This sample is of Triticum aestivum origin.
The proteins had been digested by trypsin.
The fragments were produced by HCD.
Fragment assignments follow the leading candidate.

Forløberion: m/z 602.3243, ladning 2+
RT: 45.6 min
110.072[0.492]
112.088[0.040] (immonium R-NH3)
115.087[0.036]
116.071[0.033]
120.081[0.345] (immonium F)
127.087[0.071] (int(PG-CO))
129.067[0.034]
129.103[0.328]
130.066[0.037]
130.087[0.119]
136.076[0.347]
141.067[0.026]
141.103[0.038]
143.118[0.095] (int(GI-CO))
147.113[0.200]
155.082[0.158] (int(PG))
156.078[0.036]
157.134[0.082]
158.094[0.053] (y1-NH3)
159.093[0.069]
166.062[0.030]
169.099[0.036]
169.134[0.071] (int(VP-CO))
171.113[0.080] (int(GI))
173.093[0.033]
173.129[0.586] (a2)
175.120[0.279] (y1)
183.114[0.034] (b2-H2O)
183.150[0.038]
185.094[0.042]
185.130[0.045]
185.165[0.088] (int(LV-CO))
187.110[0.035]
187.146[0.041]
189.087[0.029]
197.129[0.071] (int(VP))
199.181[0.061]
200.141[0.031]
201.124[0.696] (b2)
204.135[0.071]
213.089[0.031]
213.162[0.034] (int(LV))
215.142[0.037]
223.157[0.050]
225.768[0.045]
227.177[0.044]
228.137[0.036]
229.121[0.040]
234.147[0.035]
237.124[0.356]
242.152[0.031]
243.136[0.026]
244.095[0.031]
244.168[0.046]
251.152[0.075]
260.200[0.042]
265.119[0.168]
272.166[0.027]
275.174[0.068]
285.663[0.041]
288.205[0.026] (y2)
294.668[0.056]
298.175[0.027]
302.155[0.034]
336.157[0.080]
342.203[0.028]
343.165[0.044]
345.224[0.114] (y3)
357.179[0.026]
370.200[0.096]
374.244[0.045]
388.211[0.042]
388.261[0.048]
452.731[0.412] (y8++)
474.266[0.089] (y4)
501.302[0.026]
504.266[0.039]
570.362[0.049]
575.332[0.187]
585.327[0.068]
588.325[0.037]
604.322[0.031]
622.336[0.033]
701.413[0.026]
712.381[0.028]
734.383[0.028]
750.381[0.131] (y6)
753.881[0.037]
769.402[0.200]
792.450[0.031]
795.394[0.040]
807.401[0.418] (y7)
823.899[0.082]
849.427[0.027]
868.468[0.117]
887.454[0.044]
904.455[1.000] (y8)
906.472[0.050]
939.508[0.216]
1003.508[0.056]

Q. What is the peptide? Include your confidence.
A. SLVPGFEEGIR, 99%
Probably mixed in: HIHLSLVANPSHLEAVDPVVAGK/4 at m/z 601.58, with 147.113 -> y1 | 204.135 -> y2 | 251.152 -> b2 | 275.174 -> y3 | 374.244 -> y4 | 388.211 -> b3 | 570.362 -> y6 | 588.325 -> b5 | 701.413 -> b6